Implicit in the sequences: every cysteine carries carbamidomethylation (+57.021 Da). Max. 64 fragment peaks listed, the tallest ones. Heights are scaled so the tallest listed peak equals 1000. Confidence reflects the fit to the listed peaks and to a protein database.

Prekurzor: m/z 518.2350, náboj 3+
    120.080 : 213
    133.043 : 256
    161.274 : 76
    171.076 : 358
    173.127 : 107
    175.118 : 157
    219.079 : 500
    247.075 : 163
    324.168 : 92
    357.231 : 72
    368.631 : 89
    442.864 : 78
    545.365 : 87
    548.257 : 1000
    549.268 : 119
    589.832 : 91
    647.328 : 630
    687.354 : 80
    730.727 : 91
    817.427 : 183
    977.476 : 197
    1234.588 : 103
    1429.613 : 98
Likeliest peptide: DMESICGLVCNVR
Estimated confidence: almost certain
Modified residues: only the fixed ones; Formula: C61H105N19O22S3; Calculated monoisotopic mass: 1551.6844 Da; Mass error: -0.8 ppm; Matched intensity: 66%; Precursor neutral mass: 1551.683 Da
Peak annotations:
    120.080 : 213 <?>
    133.043 : 256 <imm(C(cam))>
    161.274 : 76 <?>
    171.076 : 358 <?>
    173.127 : 107 <?>
    175.118 : 157 <y1>
    219.079 : 500 <a2>
    247.075 : 163 <b2>
    324.168 : 92 <y5^2>
    357.231 : 72 <?>
    368.631 : 89 <?>
    442.864 : 78 <?>
    545.365 : 87 <?>
    548.257 : 1000 <y4>
    549.268 : 119 <?>
    589.832 : 91 <?>
    647.328 : 630 <y5>
    687.354 : 80 <?>
    730.727 : 91 <?>
    817.427 : 183 <y7>
    977.476 : 197 <y8>
    1234.588 : 103 <?>
    1429.613 : 98 <?>

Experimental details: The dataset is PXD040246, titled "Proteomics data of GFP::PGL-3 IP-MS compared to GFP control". The sample originates from Caenorhabditis elegans. Conditions of this sample: material: embryos; treatment: heat stress (26 °C); extract: GFP-Trap immunoprecipitation. Digestion: trypsin. Data were collected with HCD fragmentation on Orbitrap Exploris 480.